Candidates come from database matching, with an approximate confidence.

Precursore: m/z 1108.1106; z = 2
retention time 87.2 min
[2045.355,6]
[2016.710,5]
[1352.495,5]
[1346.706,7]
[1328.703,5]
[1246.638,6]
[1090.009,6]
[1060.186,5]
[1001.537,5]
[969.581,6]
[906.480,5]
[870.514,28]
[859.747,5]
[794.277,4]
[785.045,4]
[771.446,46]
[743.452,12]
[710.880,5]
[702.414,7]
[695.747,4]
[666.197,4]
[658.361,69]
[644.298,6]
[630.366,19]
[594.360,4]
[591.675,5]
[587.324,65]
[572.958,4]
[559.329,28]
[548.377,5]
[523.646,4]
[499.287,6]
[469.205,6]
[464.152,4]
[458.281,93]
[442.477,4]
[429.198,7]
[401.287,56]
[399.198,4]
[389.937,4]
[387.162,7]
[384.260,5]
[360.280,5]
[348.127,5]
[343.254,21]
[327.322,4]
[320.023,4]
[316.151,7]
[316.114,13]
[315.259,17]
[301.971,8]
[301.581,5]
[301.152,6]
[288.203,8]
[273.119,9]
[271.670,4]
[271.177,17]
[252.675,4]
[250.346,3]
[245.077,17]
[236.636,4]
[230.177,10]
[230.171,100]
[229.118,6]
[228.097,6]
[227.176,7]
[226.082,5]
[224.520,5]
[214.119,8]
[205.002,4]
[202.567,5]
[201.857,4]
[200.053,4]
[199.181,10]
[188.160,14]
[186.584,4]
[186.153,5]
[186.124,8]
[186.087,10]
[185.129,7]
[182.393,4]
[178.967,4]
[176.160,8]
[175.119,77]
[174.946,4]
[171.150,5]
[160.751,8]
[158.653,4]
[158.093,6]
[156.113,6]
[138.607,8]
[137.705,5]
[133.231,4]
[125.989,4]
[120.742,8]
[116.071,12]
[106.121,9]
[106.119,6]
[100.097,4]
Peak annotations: 175.119 y1 +R | 288.203 y2 +L | 401.287 y3 +L | 702.414 y6 +VSD | 1001.537 y9 +GQN | 1246.638 y12 +GTS | 343.254 b1 +(+229.16)-L | 458.281 b2 +D | 587.324 b3 +E | 658.361 b4 +A | 771.446 b5 +L | 870.514 b6 +V | 969.581 b7 +V | 158.093 y1-17 | 271.177 y2-17 | 384.260 y3-17 | 499.287 y4-17 | 315.259 a1 | 559.329 a3 | 630.366 a4 | 743.452 a5 | 185.129 internal-AL | 186.087 internal-GQ | 186.124 internal-NV-28 | 199.181 internal-LL-28 | 214.119 internal-NV | 227.176 internal-LL | 229.118 internal-DL | 245.077 internal-DE | 273.119 internal-SGQ | 301.152 internal-NVS | 316.114 internal-DEA | 316.151 internal-SDL | 387.162 internal-SGQN | 399.198 internal-GQNV | 429.198 internal-DEAL | 230.171 tag ion
Candidates:
- (+229.16)-LDEALVVGTSGQNVSDLLR (confidence 99%)
Modifications: a TMT 6/10/11-plex tag on the N-terminus; Chemical formula: C92[13C]4H164N25[15N]O33; Theoretical neutral mass: 2214.2059 Da; Bonds covered: 12 of 18; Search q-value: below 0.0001; Protein match: DNA polymerase delta subunit 2 (PolD2, Q9W088); Residues: 310-328; Measured neutral mass: 2214.207 Da; Residues the ladder does not order: G8-S10, G11-N13, V14-D16

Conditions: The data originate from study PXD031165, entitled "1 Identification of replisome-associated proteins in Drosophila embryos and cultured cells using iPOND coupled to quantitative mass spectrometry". The sample comes from Drosophila melanogaster. Proteins were proteolysed with trypsin. The spectra were recorded with HCD fragmentation.